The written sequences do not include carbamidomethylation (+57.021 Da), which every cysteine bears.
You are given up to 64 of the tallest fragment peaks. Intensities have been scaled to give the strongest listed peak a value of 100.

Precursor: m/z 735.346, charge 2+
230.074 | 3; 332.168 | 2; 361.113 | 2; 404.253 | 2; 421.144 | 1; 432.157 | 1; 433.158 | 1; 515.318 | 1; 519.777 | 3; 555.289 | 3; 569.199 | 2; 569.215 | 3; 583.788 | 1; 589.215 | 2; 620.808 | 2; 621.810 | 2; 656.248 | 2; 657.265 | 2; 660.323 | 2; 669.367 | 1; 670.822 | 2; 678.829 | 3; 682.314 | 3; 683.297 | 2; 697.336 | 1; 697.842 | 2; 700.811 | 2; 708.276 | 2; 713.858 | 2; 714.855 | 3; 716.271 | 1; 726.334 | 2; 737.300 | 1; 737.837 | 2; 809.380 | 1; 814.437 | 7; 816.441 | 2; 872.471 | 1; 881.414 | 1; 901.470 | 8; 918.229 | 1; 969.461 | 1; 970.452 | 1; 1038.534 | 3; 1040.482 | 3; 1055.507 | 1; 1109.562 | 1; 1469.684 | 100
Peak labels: precursor 1469.684 | y8 901.470 | y7 814.437 | b5 569.215 | y9 1038.534 | b2 230.074 | y9(2+) 519.777 | y10(2+) 555.289 | b6 656.248 | y11(2+) 620.808 | precursor-H2O(2+) 726.334 | b3 361.113 | y10 1109.562 | b4 432.157
Interpretation: DNMAHSPSDLVQR
Confidence: probable, 90%
Other possibilities: nothing close
Calculated mass: 1468.6729 Da
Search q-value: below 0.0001
Protein: Protein translocase subunit SecA (secA, A0A1M5JL05)
Location: 280-292
Neutral mass: 1468.677 Da

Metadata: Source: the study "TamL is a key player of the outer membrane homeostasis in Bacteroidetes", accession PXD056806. The sample analysed here came from Flavobacterium johnsoniae. The sample: medium: CYE medium. Protease used: trypsin. Data acquired on timsTOF Pro.